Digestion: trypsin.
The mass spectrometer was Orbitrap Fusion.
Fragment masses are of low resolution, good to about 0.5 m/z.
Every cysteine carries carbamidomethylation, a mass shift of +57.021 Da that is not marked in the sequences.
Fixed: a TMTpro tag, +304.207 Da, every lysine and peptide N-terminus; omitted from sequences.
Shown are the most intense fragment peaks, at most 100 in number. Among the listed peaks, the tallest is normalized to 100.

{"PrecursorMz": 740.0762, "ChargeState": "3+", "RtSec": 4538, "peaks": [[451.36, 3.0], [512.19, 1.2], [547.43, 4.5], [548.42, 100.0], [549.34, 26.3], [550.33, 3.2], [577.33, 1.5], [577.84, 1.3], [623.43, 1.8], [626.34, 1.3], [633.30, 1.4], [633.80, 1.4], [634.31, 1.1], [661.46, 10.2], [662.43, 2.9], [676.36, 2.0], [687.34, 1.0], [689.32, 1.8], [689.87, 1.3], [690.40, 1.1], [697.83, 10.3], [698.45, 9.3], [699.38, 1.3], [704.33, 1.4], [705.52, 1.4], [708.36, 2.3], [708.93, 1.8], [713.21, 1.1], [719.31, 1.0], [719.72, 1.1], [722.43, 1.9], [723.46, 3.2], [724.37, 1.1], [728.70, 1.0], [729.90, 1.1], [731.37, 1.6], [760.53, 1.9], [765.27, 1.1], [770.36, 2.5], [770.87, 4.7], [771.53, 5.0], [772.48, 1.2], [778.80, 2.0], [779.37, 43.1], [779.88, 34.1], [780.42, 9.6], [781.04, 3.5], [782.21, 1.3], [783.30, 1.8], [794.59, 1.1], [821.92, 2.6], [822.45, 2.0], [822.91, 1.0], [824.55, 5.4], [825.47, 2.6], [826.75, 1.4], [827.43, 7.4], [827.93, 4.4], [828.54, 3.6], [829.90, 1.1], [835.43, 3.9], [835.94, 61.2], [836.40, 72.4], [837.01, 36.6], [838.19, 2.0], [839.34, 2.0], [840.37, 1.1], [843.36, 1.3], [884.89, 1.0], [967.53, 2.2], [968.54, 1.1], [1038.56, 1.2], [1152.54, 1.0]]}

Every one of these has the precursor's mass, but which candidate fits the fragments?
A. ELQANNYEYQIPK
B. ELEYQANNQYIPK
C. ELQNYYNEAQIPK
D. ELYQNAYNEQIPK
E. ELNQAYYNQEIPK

Best fit: B
Totals of matched b and y ions: 6 for A, 14 for B, 7 for C, 8 for D and 6 for E.

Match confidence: 99%
Matched peaks: y1 +K = 451.36; y2 +P = 548.42; y3 +I = 661.46; y4 +Y = 824.55; b2 +EL = 547.43; b4 +EY = 839.34; b5 +Q = 967.53; b9(2+) = 697.83; b10(2+) +Y = 779.37; b11(2+) +I = 835.94; b10-H2O(2+) = 770.36; y2 iso1 = 549.34; y3 iso1 = 662.43; y4 iso1 = 825.47; b4 iso1 = 840.37; b5 iso1 = 968.54